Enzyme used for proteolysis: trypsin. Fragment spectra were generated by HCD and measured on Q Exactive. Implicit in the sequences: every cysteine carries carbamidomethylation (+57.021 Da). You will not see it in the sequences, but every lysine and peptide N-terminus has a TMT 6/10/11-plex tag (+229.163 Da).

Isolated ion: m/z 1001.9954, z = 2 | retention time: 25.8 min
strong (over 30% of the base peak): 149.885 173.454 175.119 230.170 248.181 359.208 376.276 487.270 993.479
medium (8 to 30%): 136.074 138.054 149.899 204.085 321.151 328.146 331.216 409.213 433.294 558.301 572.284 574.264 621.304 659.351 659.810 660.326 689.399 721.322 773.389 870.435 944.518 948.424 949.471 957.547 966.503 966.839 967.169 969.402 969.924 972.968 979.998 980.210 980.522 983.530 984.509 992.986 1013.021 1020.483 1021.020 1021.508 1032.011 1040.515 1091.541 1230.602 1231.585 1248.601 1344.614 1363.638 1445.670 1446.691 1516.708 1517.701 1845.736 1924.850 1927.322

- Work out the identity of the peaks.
  y1 +R at 175.119; y3 +AY at 409.213; y4 +Y at 572.284; y7 +NAL at 870.435; y8 +I at 983.530; y10 +SC at 1230.602; y11 +N at 1344.614; y12 +T at 1445.670; y13 +A at 1516.708; b1 +E at 359.208; b2 +Q at 487.270; b3 +A at 558.301; b4 +T at 659.351; b5 +N at 773.389; y2-NH3 at 321.151; y8-NH3 at 966.503; a1 at 331.216; parent-H2O²⁺ at 992.986; parent-NH3²⁺ at 993.479; immonium Y at 136.074; cleaved tag at 230.170; y13+i at 1517.701

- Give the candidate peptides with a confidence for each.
  EQATNSCINALYAYR - 99%

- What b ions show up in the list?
  b1, b2, b3, b4 and b5.

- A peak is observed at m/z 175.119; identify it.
  Peak at m/z 175.119, assigned y1: the last residue (R), charge 1+.